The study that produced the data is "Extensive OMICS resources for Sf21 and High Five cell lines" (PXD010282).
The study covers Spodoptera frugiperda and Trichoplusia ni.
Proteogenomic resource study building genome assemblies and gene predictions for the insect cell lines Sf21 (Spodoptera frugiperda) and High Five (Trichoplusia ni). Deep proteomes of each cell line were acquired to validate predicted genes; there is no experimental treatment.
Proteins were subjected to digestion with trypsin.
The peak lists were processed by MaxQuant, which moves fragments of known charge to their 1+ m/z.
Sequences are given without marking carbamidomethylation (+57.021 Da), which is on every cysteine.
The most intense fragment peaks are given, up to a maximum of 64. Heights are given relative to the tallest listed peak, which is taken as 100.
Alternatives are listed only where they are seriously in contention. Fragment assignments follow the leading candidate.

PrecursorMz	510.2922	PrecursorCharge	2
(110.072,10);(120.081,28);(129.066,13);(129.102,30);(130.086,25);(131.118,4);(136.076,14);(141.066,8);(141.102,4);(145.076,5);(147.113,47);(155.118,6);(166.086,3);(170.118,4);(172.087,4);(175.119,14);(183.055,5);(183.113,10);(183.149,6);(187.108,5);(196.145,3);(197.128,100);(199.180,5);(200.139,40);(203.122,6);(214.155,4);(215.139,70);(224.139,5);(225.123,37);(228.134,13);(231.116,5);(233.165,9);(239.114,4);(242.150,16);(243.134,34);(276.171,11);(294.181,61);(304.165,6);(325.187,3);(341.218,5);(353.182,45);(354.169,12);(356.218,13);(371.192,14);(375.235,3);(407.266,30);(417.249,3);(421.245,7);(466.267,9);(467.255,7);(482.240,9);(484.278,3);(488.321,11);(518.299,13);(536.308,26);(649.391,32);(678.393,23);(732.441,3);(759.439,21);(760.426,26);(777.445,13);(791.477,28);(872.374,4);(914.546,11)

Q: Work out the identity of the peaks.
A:
| m/z | ion |
|---|---|
| 147.11 | y1+ |
| 294.18 | y2+ |
| 407.27 | y3+ |
| 536.31 | y4+ |
| 649.39 | y5+ |
| 777.45 | y6+ |
| 243.13 | b2+ |
| 371.19 | b3+ |
| 484.28 | b4+ |
| 129.10 | y1-H2O+ |
| 130.09 | y1-NH3+ |
| 276.17 | y2-H2O+ |
| 518.30 | y4-H2O+ |
| 759.44 | y6-H2O+ |
| 760.43 | y6-NH3+ |
| 225.12 | b2-H2O+ |
| 353.18 | b3-H2O+ |
| 354.17 | b3-NH3+ |
| 466.27 | b4-H2O+ |
| 467.26 | b4-NH3+ |
| 215.14 | a2+ |
| 214.16 | internal LQ-CO |
| 242.15 | internal LQ |
| 356.22 | internal LEL |
| 120.08 | Imm-F |

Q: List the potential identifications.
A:
1) ELQLELFK | very strong

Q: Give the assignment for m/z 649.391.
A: At m/z 649.391: y5+, corresponding to the last 5 residues (LELFK), charge 1+.